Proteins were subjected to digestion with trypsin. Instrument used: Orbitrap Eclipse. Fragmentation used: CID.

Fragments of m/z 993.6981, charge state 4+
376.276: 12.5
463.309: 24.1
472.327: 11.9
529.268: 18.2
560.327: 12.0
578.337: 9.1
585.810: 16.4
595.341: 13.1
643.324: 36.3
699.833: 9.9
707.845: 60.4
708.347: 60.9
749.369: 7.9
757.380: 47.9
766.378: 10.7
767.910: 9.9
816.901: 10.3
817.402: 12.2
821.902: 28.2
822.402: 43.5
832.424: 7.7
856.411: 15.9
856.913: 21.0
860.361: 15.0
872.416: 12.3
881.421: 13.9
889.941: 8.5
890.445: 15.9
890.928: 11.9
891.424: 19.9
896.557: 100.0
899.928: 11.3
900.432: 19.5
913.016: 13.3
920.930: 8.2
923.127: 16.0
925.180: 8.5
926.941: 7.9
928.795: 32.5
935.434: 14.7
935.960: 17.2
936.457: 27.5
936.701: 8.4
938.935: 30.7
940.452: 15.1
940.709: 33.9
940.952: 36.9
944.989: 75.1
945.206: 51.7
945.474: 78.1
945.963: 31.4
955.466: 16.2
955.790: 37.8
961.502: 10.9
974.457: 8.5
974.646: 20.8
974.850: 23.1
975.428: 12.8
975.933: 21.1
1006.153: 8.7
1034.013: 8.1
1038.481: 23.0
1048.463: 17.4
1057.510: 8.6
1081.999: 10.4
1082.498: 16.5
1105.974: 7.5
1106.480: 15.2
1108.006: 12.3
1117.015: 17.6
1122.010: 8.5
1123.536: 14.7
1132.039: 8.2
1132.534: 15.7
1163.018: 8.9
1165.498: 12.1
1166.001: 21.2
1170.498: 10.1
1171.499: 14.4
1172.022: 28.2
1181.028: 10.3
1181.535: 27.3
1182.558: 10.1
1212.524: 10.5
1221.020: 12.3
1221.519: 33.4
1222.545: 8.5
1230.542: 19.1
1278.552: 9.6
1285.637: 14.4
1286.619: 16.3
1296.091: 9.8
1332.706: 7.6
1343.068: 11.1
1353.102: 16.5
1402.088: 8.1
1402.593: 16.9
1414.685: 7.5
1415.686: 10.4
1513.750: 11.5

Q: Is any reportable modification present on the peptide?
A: Yes, list a TMT 6/10/11-plex tag on the N-terminus, phosphorylation on S13, a TMT 6/10/11-plex tag on K23, phosphorylation on S24 and a TMT 6/10/11-plex tag on K28.

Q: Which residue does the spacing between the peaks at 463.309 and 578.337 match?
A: Here the gap is 115.028, a match for aspartate (D) with its residue mass of 115.027.

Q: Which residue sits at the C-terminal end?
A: Lysine (K)

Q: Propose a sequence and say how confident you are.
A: [TMT6plex]-DHISNFNLDEVES[Phospho]SAQDETNEAK[TMT6plex]S[Phospho]DDSK[TMT6plex]
Confidence: 0.85
Alternatives: [TMT6plex]-DHISNFNLDEVESS[Phospho]AQDETNEAK[TMT6plex]S[Phospho]DDSK[TMT6plex] - 0.10

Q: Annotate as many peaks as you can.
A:
  376.276 y1
  463.309 y2
  529.268 b7^2
  560.327 y3-H2O
  578.337 y3
  585.810 b8^2
  595.341 b3
  643.324 b9^2
  707.845 b10^2
  708.347 b10^2 M+1
  757.380 b11^2
  766.378 y9^2
  767.910 y10-H3PO4^2
  816.901 y10^2
  817.402 y10^2 M+1
  821.902 b12^2
  822.402 b12^2 M+1
  856.411 b13-H3PO4^2
  856.913 b13-H3PO4^2 M+1
  860.361 y5
  872.416 y11-H2O^2
  881.421 y11^2
  889.941 y12-H3PO4^2
  890.445 y12-H3PO4^2 M+1
  899.928 b14-H3PO4^2
  900.432 b14-H3PO4^2 M+1
  938.935 y12^2
  975.428 b15-H2O^2
  975.933 b15-H2O^2 M+1
  1038.481 y14^2
  1048.463 b16^2
  1081.999 y15^2
  1082.498 y15^2 M+1
  1105.974 b17^2
  1106.480 b17^2 M+1
  1165.498 y16^2
  1166.001 y16^2 M+1
  1170.498 b18^2
  1181.028 y17-H3PO4^2
  1181.535 y17-H3PO4^2 M+1
  1221.020 b19^2
  1221.519 b19^2 M+1
  1285.637 b9
  1414.685 b10
  1415.686 b10 M+1
  1513.750 b11

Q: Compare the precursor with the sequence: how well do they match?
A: By calculation the m/z is 993.6974, which means an error of +0.8 ppm.

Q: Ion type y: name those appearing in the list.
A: y1, y2, y3, y5, y9, y10, y11, y12, y14, y15 and y16.